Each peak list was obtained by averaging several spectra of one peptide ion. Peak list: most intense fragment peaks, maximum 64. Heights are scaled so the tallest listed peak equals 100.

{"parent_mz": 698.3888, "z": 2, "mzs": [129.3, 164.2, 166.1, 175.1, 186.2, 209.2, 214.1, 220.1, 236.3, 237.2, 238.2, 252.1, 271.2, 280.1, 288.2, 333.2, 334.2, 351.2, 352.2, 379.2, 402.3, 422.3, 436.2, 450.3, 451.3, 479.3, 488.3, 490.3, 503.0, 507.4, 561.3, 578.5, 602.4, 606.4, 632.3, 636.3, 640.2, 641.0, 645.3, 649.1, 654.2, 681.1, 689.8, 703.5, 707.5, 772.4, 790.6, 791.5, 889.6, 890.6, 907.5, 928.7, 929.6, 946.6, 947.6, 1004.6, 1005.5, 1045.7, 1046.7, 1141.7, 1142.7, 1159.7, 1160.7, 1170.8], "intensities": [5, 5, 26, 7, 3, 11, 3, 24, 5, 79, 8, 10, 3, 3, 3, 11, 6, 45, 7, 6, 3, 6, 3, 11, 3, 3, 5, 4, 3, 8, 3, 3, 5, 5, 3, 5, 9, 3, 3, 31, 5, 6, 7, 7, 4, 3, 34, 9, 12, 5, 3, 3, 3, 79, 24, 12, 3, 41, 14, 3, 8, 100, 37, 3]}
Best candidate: VHNVGVSTSLNLR
Chance of being right: 99%
Elemental formula: C59H102N20O19
Monoisotopic mass: 1394.7630 Da
Intensity explained: 81%
Peak annotations: 1159.7 y11, 946.6 y9, 237.2 b2, 351.2 b3, 1045.7 y10, 1160.7 y11 iso1, 790.6 y7, 649.1 y12^2, 947.6 y9 iso1, 220.1 b2-NH3, 1046.7 y10 iso1, 889.6 y8, 209.2 a2, 450.3 b4, 333.2 b3-H2O, 791.5 y7 iso1, 640.2 y12-H2O^2, 507.4 b5, 1142.7 y11-NH3, 703.5 y6, 175.1 y1, 352.2 b3 iso1, 422.3 a4, 602.4 y5, 606.4 b6, 890.6 y8 iso1, 490.3 b5-NH3, 1141.7 y11-H2O, 928.7 y9-H2O, 451.3 b4 iso1, 288.2 y2, 578.5 a6, 271.2 y2-NH3, 479.3 a5, 402.3 y3

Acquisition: Species sampled: Zea mays. Fragmentation by HCD. Fragment m/z values are accurate only to about 0.5.